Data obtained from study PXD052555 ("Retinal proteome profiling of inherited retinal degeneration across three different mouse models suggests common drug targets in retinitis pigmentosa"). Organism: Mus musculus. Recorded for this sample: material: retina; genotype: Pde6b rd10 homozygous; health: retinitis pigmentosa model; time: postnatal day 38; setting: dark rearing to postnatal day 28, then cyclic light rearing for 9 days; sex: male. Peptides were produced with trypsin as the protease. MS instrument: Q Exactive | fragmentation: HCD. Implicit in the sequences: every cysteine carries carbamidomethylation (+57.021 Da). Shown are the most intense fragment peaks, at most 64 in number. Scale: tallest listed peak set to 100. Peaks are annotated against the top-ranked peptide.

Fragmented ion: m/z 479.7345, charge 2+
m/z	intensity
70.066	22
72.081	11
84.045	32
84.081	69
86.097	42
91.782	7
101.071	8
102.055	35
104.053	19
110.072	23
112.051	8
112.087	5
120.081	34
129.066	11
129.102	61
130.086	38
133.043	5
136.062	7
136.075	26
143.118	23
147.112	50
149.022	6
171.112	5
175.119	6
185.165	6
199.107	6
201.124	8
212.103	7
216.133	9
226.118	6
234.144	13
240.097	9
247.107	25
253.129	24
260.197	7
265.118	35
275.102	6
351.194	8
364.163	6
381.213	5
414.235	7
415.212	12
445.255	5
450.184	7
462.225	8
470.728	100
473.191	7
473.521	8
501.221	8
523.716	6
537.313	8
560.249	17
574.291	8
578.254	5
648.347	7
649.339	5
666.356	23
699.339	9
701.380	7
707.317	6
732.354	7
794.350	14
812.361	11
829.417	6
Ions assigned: 84.045 E-H2O immonium | 84.081 K-NH3 immonium | 102.055 a_1 | 112.087 R-NH3 immonium | 120.081 F immonium | 129.102 y_1-H2O | 130.086 y_1-NH3 | 136.075 Y immonium | 147.112 y_1 | 216.133 y_2-H2O | 234.144 y_2 | 265.118 a_2 | 275.102 b_2-H2O | 381.213 y_3 | 415.212 y_6(2+) | 470.728 precursor-H2O(2+) | 537.313 y_4 | 560.249 b_4-H2O | 578.254 b_4 | 648.347 y_5-H2O | 666.356 y_5 | 707.317 b_5-H2O | 794.350 b_6-H2O | 812.361 b_6 | 829.417 y_6
Potential peptides:
1. EYERFSK - very high
Precursor error: -1.2 ppm; Share of listed intensity explained: 61%; Neutral mass: 957.454 Da; Stretches of unproven order: none